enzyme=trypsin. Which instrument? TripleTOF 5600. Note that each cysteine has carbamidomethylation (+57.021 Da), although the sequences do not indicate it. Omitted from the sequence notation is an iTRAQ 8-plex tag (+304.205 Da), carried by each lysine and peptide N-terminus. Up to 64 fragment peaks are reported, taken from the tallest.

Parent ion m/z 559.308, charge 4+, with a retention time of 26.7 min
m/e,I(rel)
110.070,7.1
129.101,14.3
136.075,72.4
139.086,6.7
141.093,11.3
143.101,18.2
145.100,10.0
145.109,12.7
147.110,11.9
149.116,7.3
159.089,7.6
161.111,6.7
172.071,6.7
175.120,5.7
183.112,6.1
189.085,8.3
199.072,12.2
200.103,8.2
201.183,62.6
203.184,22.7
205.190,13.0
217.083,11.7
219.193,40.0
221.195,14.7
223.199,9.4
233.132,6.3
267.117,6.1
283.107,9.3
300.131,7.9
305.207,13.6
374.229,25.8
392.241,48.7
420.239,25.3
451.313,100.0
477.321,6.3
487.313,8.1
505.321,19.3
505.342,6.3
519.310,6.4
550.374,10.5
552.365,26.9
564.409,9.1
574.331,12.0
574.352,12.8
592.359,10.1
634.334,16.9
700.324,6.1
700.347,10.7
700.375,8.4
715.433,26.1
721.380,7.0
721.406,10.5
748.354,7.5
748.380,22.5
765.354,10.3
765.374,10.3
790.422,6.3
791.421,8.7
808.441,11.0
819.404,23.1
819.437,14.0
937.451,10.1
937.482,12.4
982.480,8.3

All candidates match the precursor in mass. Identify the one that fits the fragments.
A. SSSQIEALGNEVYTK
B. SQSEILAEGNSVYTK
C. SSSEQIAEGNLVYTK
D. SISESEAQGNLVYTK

SISESEAQGNLVYTK, choice D. The matched b and y ions number 4 for A, 4 for B, 4 for C and 9 for D.

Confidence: high, 99%
What each peak is:
ion	m/z
immonium Y	136.075
internal-QGN	300.131
b1	392.241
y1	451.313
b2-H2O	487.313
b2	505.321
y2	552.365
b3-H2O	574.352
b3	592.359
y3	715.433
b4	721.406
b5-H2O	790.422
b5	808.441
b6	937.482